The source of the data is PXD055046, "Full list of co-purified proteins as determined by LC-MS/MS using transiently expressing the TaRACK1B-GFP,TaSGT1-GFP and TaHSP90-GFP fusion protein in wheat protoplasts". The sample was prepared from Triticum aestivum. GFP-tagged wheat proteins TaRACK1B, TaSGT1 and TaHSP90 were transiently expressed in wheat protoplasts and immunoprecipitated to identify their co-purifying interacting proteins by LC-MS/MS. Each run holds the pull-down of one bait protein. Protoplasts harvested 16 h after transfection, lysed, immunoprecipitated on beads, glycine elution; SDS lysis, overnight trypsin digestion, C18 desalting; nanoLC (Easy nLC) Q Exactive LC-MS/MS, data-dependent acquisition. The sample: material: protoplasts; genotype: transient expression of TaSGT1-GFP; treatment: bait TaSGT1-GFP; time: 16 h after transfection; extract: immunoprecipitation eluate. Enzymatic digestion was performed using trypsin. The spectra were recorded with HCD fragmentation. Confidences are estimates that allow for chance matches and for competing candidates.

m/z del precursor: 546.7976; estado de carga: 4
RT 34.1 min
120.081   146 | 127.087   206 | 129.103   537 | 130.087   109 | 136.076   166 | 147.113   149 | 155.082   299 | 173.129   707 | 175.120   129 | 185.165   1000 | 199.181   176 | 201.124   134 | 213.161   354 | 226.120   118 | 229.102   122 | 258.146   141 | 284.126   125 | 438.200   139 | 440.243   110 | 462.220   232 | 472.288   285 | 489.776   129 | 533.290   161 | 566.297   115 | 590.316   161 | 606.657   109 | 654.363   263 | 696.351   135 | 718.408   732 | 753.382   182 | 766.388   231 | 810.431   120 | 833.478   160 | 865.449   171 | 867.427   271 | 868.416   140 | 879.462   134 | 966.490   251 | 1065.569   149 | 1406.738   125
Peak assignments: y1-H2O = 129.10, y1-NH3 = 130.09, Y immonium = 136.08, y1 = 147.11, a2 = 185.17, b2 = 213.16, GPA internal = 226.12, y2-H2O = 258.15, PAD internal = 284.13, PGPAD internal = 438.20, y4 = 462.22, y9++ = 533.29, PGPADK internal = 566.30, y5 = 590.32, y16+++ = 606.66, PMIVVN internal = 654.36, y6 = 753.38, y7 = 867.43, y8 = 966.49, y9 = 1065.57, y12 = 1406.74
Putative IDs:
1. VIPGPADKPMIVVNYKGEEK (confidence 0.99)
Modifications: none
Molecular formula: C99H162N24O29S
Precursor mass error: -2.2 ppm
Explained intensity: 53%
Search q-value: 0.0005
Precursor neutral mass: 2183.161 Da
Order not shown by the fragments: V1-I2, P3-G4, P5-K8, P9-I11, G17-E19